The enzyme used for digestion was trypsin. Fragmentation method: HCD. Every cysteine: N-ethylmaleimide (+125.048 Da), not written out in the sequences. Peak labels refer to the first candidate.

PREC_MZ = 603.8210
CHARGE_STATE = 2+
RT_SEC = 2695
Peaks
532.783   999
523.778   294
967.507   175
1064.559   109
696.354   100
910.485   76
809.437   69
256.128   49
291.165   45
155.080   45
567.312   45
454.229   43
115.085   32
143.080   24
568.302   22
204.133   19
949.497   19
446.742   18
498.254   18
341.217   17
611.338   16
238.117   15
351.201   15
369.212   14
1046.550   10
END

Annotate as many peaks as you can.
532.783 is y10(2+), 523.778 is y10-H2O(2+), 967.507 is y9, 1064.559 is y10, 696.354 is y6, 910.485 is y8, 809.437 is y7, 256.128 is int PGT, 291.165 is y3, 155.080 is int PG, 567.312 is y5, 454.229 is y4, 115.085 is a2, 143.080 is b2, 568.302 is y11(2+), 204.133 is y2, 949.497 is y9-H2O, 446.742 is y8-H2O(2+), 498.254 is int PGTIE, 611.338 is int PGTIEL, 238.117 is int PGT-H2O, 369.212 is int PGTI, 1046.550 is y10-H2O

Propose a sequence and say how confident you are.
AAPGTIELYSGK
Est. probability: 99%